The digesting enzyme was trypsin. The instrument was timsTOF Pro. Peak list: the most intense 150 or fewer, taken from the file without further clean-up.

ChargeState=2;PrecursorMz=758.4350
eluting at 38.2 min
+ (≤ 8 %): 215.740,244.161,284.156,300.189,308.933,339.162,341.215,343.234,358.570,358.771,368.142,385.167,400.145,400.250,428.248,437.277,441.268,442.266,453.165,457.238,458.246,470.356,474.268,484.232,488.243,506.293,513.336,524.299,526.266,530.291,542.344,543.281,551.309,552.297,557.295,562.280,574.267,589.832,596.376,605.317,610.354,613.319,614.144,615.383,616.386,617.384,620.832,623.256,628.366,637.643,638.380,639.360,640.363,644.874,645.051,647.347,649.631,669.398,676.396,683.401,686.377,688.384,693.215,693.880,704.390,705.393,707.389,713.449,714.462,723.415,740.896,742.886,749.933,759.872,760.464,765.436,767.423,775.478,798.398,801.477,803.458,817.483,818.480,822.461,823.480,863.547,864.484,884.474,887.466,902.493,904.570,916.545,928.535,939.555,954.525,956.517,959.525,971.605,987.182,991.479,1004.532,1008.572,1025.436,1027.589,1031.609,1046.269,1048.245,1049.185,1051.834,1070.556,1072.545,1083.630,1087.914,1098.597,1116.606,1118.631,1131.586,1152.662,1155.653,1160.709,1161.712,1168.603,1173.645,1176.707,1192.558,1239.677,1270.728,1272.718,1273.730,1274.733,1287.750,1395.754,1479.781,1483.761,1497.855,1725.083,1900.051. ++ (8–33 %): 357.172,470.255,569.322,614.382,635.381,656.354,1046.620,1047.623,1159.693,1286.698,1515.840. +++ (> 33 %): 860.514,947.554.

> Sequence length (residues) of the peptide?
14 residues in total.

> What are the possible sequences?
1) LDQLVSFVTIGVPK | 0.99

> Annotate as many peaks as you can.
mz,ion
244.161,y(2)
343.234,y(3)
400.250,y(4)
513.336,y(5)
614.382,y(6)
713.449,y(7)
860.514,y(8)
947.554,y(9)
474.268,y(9)^2
1046.620,y(10)
1159.693,y(11)
1287.750,y(12)
357.172,b(3)
470.255,b(4)
569.322,b(5)
656.354,b(6)
902.493,b(8)
1116.606,b(10)
1173.645,b(11)
1272.718,b(12)
596.376,y(6)-H2O
1270.728,y(12)-NH3
635.381,y(12)-H2O^2
339.162,b(3)-H2O
551.309,b(5)-H2O
552.297,b(5)-NH3
884.474,b(8)-H2O
1098.597,b(10)-H2O
1155.653,b(11)-H2O
749.933,precursor-NH3^2
300.189,internal LVS
341.215,internal QLV
428.248,internal QLVS
615.383,y(6) isotope
616.386,y(6) 2nd isotope
1047.623,y(10) isotope
1273.730,b(12) isotope
1274.733,b(12) 2nd isotope